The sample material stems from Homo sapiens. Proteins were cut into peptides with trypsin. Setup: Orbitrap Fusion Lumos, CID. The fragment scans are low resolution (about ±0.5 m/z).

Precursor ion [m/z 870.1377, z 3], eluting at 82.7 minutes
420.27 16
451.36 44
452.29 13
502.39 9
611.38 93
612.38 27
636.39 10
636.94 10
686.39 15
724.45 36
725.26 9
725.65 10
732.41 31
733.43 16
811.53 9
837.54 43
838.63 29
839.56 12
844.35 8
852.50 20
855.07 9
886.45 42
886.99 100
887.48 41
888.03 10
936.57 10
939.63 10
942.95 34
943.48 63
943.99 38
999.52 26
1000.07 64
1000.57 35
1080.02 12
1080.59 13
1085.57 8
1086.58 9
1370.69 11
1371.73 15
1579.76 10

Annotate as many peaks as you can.
420.27 b1, 451.36 y1, 452.29 y1 iso1, 611.38 y2, 612.38 y2 iso1, 636.39 b8^2, 724.45 y3, 725.26 y3 iso1, 732.41 b4, 733.43 b4 iso1, 811.53 b5-H2O, 837.54 y4, 838.63 y4 iso1, 886.45 b13^2, 936.57 y5, 943.48 b14^2, 999.52 b15^2, 1080.02 b16^2, 1085.57 b7, 1086.58 y16-NH3^2 or y16-H2O^2, 1370.69 b9

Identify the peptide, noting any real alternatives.
[+304.2071]-DPSQPQQWVSSQVLLC[+57.0215]K[+304.2071]
How sure: very high

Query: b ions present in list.
b1, b4, b7, b8, b9, b13, b14, b15 and b16.

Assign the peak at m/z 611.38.
Peak m/z 611.38 -> y2: the last 2 residues (CK), charge 1+.

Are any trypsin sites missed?
No.